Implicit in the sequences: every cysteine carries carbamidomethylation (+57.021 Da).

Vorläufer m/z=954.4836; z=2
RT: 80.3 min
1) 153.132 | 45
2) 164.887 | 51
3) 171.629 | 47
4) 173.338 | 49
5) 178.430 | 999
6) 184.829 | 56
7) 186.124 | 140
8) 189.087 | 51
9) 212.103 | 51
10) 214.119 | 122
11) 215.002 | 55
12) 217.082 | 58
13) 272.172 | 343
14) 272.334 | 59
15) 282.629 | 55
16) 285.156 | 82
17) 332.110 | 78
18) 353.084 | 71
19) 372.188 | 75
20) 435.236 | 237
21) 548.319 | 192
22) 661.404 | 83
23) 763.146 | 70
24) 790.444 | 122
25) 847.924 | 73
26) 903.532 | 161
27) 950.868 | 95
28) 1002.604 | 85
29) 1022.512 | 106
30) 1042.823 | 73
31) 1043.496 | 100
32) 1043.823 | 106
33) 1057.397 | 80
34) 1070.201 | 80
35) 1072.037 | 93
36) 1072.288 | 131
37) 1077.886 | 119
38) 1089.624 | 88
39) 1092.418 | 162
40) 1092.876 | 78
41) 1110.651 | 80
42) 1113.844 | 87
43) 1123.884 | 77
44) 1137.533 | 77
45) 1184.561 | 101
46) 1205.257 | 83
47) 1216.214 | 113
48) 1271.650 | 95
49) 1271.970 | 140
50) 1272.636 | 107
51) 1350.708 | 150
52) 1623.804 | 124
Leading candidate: NVASGEM[+15.9949]NSVLEILYPR - 99%
Intensity explained: 34% | Bonds covered: 12 of 16 | Source protein: Cartilage acidic protein 1 (CRTAC1, Q9NQ79) | Residues: 516-532 | Taxon: Homo sapiens | Order not fixed by the main ion series: N1-V2, G5-E6, M7-N8, P16-R17
Identified fragments: 272.172 y2+, 435.236 y3+, 548.319 y4+, 903.532 y7+, 1350.708 y11+, 186.124 a2+, 1623.804 y14+, 790.444 y6+, 214.119 b2+, 1089.624 y9+, 1002.604 y8+, 661.404 y5+, 285.156 b3+, 372.188 b4+, 847.924 y15++

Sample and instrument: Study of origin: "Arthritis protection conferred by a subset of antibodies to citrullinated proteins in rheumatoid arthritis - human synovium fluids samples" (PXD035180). The analysed material came from Homo sapiens. Protein cleavage by trypsin. The spectra come from Orbitrap Fusion Lumos, and fragmentation was by HCD.